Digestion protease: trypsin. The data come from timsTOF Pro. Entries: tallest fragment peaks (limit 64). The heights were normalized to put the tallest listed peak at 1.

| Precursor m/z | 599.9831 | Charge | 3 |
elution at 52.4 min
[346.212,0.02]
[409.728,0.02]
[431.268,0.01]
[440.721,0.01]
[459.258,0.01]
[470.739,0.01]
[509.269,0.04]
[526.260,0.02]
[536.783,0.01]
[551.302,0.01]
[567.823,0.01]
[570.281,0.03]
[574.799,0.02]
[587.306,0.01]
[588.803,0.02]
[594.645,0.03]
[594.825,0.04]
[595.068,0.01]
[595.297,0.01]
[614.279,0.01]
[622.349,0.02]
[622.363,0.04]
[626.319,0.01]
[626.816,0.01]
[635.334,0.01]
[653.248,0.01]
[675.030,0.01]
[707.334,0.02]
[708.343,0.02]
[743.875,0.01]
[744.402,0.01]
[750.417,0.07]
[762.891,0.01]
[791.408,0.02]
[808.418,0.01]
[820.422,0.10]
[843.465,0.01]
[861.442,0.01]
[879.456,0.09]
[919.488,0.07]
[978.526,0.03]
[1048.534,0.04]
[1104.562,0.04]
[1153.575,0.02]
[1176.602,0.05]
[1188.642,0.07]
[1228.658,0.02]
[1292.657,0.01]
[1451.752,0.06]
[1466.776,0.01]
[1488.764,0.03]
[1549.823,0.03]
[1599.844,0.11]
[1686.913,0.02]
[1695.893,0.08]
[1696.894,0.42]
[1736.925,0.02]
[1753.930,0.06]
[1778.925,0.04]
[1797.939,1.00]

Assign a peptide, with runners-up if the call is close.
#1 TPLEEHLVEGALYAAGK (confidence 99%)

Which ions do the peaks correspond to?
| m/z | ion |
|---|---|
| 346.212 | y4 |
| 509.269 | y5 |
| 570.281 | b5 |
| 588.803 | b11^2 |
| 622.349 | y6 |
| 707.334 | b6 |
| 743.875 | y14^2 |
| 750.417 | y8 |
| 791.408 | y15-H2O^2 |
| 820.422 | b7 |
| 861.442 | y9-H2O |
| 879.456 | y9 |
| 919.488 | b8 |
| 978.526 | y10 |
| 1048.534 | b9 |
| 1176.602 | b11 |
| 1228.658 | y12 |
| 1599.844 | y15 |
| 1696.894 | y16 |
| 1797.939 | prec |

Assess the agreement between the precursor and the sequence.
The expected m/z is 599.9842, making the error -1.9 ppm.

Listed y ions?
y4, y5, y6, y8, y9, y10, y12, y14, y15 and y16.

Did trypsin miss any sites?
Missed cleavages: none.